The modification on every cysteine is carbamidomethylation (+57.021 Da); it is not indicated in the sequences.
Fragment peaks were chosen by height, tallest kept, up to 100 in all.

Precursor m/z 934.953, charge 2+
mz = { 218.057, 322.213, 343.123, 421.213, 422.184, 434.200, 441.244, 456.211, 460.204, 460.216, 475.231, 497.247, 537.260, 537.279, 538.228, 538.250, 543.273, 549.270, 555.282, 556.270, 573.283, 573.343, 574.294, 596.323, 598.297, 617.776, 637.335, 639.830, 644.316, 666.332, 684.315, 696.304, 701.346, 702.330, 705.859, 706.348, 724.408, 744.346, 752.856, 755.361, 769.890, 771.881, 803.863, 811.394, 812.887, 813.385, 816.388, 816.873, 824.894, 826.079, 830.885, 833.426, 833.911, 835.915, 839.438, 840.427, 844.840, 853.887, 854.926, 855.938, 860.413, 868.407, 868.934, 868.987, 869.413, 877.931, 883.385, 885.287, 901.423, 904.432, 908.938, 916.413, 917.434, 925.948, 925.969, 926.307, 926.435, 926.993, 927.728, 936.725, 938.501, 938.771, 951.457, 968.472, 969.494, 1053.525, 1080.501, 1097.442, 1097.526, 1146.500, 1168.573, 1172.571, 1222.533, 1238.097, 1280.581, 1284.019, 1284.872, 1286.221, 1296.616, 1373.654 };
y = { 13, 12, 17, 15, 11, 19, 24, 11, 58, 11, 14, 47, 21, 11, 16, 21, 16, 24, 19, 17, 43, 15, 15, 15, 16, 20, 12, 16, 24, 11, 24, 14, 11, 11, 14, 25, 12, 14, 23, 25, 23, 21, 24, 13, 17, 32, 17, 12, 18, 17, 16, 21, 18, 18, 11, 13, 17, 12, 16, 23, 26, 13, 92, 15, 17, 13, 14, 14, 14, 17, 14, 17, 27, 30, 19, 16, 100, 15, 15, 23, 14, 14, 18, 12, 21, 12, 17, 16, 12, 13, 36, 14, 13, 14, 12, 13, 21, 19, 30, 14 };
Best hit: TTEQLQAEEDKVNHLN
Confidence: very high
Calculated mass: 1867.8912 Da
Share of listed intensity explained: 40%
Backbone bonds with an ion: 11 of 15
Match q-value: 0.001
Observed mass: 1867.891 Da
Order not fixed by the main ion series: E3-Q4, N13-L15
Peak assignments:
- prec-NH3^2, 926.435
- b15^2, 868.934
- b4, 460.204
- y4, 497.247
- b5, 573.283
- y10, 1168.573
- prec-H2O^2, 925.948
- y11, 1296.616
- b15-NH3^2, 860.413
- b7-NH3, 755.361
- y9^2, 549.270
- b6-NH3, 684.315
- internal-QLQA, 441.244
- b14-NH3^2, 803.863
- b5-H2O, 555.282
- y8-NH3, 951.457
- y14-H2O^2, 824.894
- y14^2, 833.911
- b5-NH3, 556.270
- y9-NH3, 1080.501
- y5, 596.323
- b8, 901.423
- y6, 724.408
- y9, 1097.526
- y8, 968.472
- y7, 839.438
- b6, 701.346

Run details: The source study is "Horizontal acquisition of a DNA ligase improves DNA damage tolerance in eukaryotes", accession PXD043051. organism=Adineta vaga. Recorded for this sample: material: whole animal soluble protein extract. The proteins had been digested by trypsin. Analysis was carried out on timsTOF Pro.